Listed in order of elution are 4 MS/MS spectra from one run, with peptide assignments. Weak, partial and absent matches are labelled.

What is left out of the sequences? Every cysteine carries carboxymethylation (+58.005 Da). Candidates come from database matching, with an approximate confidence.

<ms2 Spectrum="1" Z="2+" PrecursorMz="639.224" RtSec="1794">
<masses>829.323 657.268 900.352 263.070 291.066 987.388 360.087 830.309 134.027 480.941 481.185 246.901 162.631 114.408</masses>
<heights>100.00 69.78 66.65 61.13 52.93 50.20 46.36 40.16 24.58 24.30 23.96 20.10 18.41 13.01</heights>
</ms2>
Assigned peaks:
- 657.268: y5
- 829.323: y7
- 900.352: y8
- 987.388: y9
- 291.066: b2
- 360.087: b3-H2O
- 134.027: a1
- 263.070: a2
Leading candidate: CESAGN[Deamidated]GYCTR
Assignment confidence: probable
Next best: none found
Monoisotopic mass: 1276.4336 Da | Observed mass: 1276.433 Da | Residues whose order the peaks leave open: C1-E2, G5-N6, G7-R11

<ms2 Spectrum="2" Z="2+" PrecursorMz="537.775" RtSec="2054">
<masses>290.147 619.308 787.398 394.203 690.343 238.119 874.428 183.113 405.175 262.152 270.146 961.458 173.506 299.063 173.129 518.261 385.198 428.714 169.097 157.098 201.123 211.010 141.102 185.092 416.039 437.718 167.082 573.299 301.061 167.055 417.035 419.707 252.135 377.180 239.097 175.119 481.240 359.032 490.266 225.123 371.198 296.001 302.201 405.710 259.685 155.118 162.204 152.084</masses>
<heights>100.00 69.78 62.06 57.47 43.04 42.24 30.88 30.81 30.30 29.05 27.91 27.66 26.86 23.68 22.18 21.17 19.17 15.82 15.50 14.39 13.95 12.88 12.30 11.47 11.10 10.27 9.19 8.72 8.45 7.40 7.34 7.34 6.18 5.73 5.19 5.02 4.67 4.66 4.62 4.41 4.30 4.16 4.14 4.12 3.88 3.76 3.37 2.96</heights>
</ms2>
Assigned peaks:
- 175.119: y1
- 290.147: y2
- 405.175: y3
- 874.428: y7
- 437.718: y7++
- 961.458: y8
- 481.240: y8++
- 201.123: b2
- 428.714: y7-H2O++
- 183.113: b2-H2O
- 173.129: a2
Leading candidate: ISNLLEDS[Formyl]R
Assignment confidence: unlikely
Next best: none found
Observed mass: 1073.535 Da

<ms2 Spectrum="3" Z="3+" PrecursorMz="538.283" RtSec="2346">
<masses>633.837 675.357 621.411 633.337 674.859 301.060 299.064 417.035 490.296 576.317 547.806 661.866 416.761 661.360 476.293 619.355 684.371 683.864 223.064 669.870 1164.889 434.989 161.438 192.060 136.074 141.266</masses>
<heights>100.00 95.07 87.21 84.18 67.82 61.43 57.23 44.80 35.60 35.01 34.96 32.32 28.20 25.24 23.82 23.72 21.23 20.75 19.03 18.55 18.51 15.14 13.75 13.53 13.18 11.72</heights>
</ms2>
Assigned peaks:
- 675.357: y13++
- 619.355: b6
- 136.074: immonium Y
Leading candidate: YVAATIDDADFLLGK selected as M+1
Assignment confidence: unlikely
Next best: none found
Observed mass: 1611.827 Da (M+1 peak)

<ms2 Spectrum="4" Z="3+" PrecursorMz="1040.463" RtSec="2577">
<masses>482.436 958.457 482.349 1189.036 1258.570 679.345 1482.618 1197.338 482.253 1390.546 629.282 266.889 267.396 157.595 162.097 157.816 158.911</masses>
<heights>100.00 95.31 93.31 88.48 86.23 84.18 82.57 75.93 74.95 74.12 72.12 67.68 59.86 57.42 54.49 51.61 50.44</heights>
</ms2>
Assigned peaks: none made
Leading candidate: no reliable match
Observed mass: 3118.367 Da

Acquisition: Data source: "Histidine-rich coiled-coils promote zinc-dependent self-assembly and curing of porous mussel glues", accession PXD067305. The specimen is from Mytilus edulis. The protein sample was treated with trypsin for digestion. Acquisition was done on Orbitrap Fusion.